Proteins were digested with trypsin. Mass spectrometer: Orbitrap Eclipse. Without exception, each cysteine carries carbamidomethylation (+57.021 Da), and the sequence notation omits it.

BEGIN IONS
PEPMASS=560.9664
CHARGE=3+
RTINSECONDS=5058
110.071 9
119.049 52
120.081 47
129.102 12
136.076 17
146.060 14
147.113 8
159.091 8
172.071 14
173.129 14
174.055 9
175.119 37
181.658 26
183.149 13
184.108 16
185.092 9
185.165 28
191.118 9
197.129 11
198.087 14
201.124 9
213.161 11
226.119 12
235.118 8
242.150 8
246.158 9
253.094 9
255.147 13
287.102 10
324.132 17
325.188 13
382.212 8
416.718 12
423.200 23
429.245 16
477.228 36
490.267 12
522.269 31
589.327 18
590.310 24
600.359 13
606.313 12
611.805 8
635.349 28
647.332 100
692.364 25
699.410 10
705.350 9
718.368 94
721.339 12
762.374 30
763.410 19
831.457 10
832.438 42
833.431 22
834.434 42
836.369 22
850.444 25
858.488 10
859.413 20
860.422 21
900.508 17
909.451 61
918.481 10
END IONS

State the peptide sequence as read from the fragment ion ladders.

With a charge of 3+, the precursor at m/z 560.9664 amounts to 1679.877 Da as a neutral molecule.

y series, read from the C-terminus, beginning at water plus a proton (19.018):
y1 175.119: +156.101 = R
y2 246.158: +71.039 = A
y4 477.228: +231.070 = a gap that fits A + C(+57.02) (order open)
y5 590.310: +113.082 = L/I
y6 647.332: +57.022 = G
y7 718.368: +71.036 = A
y8 831.457: +113.089 = L/I
y9 918.481: +87.024 = S
Spacing between the final y ion and MH+: 762.40 = a gap, not read here

Reading from the N-terminal end, the b series starts at a proton (1.007):
b2 253.094: +252.087 = a gap that fits D + H (order open)
b3 324.132: +71.038 = A
b4 423.200: +99.068 = V
b5 522.269: +99.069 = V
b6 635.349: +113.080 = L/I
b7 692.364: +57.015 = G
b8 763.410: +71.046 = A
b9 850.444: +87.034 = S

Together the steps give <gap 252.087>AVVLGASLAGL<gap 231.070>AR, with each open stretch written as its mass. Mass does not tell L from I, so L stands for either.

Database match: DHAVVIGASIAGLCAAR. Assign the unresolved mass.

252.087 = DH (calculated 252.086)
231.070 = C(cam)A (calculated 231.068)
Peptide mass: 1679.878 Da (calculated).

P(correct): 0.99
Identified fragments:
647.33,y6
718.37,y7
832.44,b9-H2O
175.12,y1
477.23,y4
522.27,b5
185.17,internal VI-CO
635.35,b6
692.36,b7
850.44,b9
590.31,y5
423.20,b4
763.41,b8
324.13,b3
173.13,internal SI-CO
416.72,b9-H2O²⁺
213.16,internal VI
831.46,y8
918.48,y9
246.16,y2
201.12,internal SI
253.09,b2
110.07,H immonium
382.21,b8²⁺
242.15,internal IGA